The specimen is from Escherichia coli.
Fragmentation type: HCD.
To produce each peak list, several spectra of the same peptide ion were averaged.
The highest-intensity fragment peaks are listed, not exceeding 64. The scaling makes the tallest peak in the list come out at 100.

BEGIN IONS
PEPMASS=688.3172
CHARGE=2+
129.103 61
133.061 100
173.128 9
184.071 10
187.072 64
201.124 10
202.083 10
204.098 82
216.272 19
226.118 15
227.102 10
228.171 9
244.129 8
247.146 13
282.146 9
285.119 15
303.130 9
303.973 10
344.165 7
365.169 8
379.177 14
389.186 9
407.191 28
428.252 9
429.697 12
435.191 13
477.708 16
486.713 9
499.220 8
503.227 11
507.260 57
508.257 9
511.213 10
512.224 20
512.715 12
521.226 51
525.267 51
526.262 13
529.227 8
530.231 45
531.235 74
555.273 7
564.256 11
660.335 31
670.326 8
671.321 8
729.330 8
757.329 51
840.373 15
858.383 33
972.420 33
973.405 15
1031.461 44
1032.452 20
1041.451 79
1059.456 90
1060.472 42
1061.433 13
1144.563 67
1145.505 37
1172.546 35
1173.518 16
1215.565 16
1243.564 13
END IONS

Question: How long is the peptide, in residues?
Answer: It contains 12 residues.

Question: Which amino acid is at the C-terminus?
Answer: Asparagine, symbol N.

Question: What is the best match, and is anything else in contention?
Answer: ERMNPETNSIAN (0.99)

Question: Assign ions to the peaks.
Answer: y1 133.06, SI-CO internal 173.13, NS-H2O internal 184.07, y2-NH3 187.07, SI internal 201.12, NS internal 202.08, y2 204.10, PE internal 227.10, TNS-H2O internal 285.12, TNS internal 303.13, b6^2 379.18, b7^2 429.70, b8-H2O^2 477.71, b8^2 486.71, b9-H2O^2 521.23, PETNS internal 529.23, b9^2 530.23, b4 531.24, a6 729.33, b6 757.33, b7-H2O 840.37, b7 858.38, b8 972.42, a9 1031.46, a9 isotope 1032.45, b9-H2O 1041.45, b9 1059.46, b9 isotope 1060.47, b10 1172.55, b11 1243.56

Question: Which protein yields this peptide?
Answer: NADH-quinone oxidoreductase subunit A (nuoA, P0AFC3), residues 133 to 144.

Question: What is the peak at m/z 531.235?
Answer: The annotation at m/z 531.235 is b4, which stands for the first 4 residues (ERMN), charge 1+.

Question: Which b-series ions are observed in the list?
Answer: b4, b6, b7, b8, b9, b10 and b11.